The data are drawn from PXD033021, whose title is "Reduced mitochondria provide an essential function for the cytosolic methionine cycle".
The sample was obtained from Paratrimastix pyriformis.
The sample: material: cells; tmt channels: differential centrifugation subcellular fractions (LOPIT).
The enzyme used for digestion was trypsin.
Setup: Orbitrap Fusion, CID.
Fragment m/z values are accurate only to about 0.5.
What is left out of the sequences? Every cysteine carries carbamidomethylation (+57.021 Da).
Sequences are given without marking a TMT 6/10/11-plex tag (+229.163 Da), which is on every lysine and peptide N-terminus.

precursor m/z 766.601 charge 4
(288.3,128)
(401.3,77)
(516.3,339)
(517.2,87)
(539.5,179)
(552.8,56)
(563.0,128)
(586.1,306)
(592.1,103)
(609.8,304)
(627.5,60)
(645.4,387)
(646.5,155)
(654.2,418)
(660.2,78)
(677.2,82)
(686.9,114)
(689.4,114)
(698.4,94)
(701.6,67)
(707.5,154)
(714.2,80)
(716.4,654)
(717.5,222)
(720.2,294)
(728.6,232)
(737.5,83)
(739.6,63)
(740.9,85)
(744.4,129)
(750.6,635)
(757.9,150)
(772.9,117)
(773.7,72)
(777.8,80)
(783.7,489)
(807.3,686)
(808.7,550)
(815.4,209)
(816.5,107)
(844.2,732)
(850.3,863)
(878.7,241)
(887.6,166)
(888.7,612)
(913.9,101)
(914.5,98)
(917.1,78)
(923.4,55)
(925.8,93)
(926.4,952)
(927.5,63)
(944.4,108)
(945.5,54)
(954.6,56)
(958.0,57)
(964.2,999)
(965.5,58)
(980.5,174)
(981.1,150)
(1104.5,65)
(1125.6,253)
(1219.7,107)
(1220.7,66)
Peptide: DHLYHDCMATAAASADCEVAEDLLR
Assignment confidence: secure, 99%
Modifications: only the fixed ones | Molecular formula: C124[13C]4H200N35[15N]O45S3 | Calculated monoisotopic mass: 3062.3735 Da | Backbone bonds with an ion: 17 of 24 | Neutral mass: 3062.375 Da | Order not fixed by the main ion series: D1-C7, M8-A9
Peak annotations:
288.3: y2
401.3: y3
516.3: y4
645.4: y5
716.4: y6
815.4: y7
944.4: y8
1104.5: y9
552.8: y9^2+
1219.7: y10
689.4: y12^2+
586.1: b7^2+
686.9: b9^2+
737.5: b10^2+
772.9: b11^2+
808.7: b12^2+
539.5: b12^3+
844.2: b13^2+
563.0: b13^3+
887.6: b14^2+
592.1: b14^3+
980.5: b16^2+
654.2: b16^3+
707.5: b17^3+
750.6: b18^3+
783.7: b19^3+
807.3: b20^3+
850.3: b21^3+
888.7: b22^3+
964.2: b24^3+
627.5: y5-H2O
698.4: y6-H2O
878.7: b14-H2O^2+
913.9: b15-H2O^2+
926.4: b23^3+ or y8-H2O
517.2: y4 M+1
646.5: y5 M+1
717.5: y6 M+1
816.5: y7 M+1
945.5: y8 M+1
1220.7: y10 M+1